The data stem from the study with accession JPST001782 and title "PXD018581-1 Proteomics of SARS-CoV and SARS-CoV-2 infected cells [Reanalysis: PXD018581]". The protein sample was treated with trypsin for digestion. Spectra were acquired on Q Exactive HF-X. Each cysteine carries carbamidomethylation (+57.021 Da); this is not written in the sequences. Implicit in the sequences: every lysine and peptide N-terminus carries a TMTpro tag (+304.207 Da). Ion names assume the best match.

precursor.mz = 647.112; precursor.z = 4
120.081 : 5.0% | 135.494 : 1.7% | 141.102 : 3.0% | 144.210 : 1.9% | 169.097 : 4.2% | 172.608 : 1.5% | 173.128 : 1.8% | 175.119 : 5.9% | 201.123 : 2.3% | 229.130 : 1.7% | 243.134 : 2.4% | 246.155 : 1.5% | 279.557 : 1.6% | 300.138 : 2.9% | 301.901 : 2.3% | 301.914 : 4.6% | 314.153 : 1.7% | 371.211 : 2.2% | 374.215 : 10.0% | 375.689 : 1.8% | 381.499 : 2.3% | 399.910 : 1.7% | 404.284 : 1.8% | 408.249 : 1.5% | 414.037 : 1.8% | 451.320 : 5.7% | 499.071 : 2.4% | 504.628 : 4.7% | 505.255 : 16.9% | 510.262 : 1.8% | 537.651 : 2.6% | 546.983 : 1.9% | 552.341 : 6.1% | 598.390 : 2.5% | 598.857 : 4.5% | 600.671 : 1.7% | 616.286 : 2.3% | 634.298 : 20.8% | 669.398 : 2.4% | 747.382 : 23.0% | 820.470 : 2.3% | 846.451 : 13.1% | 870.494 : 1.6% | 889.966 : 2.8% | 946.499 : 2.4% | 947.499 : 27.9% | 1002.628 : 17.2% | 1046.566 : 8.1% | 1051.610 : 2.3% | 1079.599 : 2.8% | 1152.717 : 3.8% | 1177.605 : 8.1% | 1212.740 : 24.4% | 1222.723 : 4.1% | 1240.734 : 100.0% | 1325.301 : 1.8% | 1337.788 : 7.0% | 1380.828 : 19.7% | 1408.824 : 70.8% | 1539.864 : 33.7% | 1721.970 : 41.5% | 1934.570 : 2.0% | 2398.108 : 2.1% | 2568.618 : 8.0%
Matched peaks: {"y1 +R": 175.12, "y2 +A": 246.16, "y4 +GA": 374.22, "y5 +M": 505.26, "y6 +E": 634.30, "y7 +L": 747.38, "y8 +V": 846.45, "y9 +T": 947.50, "y10 +V": 1046.57, "y11 +M": 1177.61, "b1 +V": 404.28, "b6": 1002.63, "b7++ +T": 552.34, "b8 +H": 1240.73, "b9 +P": 1337.79, "b9++": 669.40, "b10 +A": 1408.82, "b11 +M": 1539.86, "b12+++ +V": 546.98, "b13++ +T": 870.49, "y2-NH3": 229.13, "y6-H2O": 616.29, "b8-H2O": 1222.72, "b13-H2O": 1721.97, "a8": 1212.74, "a10": 1380.83, "internal PA-CO": 141.10, "internal PA": 169.10, "internal VT-CO": 173.13, "internal VT": 201.12, "internal LE": 243.13, "internal PAM": 300.14}
Candidate: VTLRLDTHPAMVTVLEMGAAR (confident)
Modified residues: only the fixed ones; Monoisotopic mass: 2584.4154 Da; Precursor neutral mass: 2584.419 Da; Order not fixed by the main ion series: T2-D6, G18-A19